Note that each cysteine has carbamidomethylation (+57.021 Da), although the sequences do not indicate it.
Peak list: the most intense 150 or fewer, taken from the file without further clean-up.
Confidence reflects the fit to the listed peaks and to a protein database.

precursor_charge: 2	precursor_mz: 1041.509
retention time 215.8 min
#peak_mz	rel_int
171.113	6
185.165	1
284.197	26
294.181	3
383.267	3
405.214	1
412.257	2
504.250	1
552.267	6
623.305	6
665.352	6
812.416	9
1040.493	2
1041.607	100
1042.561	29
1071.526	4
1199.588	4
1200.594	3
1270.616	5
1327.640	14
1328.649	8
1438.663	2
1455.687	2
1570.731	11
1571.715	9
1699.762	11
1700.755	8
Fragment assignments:
- 171.113: b2
- 284.197: b3
- 294.181: y2
- 383.267: b4
- 405.214: y3-H2O
- 552.267: y4
- 665.352: y5
- 812.416: b8
- 1071.526: y8
- 1199.588: y9
- 1200.594: y9+i
- 1270.616: b12
- 1327.640: y11
- 1328.649: y11+i
- 1438.663: y12-NH3
- 1455.687: y12
- 1570.731: y13
- 1699.762: y14
- 1700.755: y14+i
Match: GLLVEDQGAQCVFLEEFK [very strong]
Modifications: only the fixed ones | Monoisotopic mass: 2081.0139 Da | From protein: Arginine--tRNA ligase (argS, Q88CU1) | Protein positions: 278-295 | Taxon: Pseudomonas putida | Observed mass: 2081.003 Da

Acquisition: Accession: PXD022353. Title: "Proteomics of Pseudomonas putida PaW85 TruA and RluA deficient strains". Sample origin: Pseudomonas putida KT2440. Sample details: strain: PaW85 (KT2440 isogenic); material: whole cells; genotype: truA deletion; medium: M9 glucose + casamino acids; time: mid-log phase. Digest: trypsin. Instrument of acquisition: LTQ Orbitrap XL.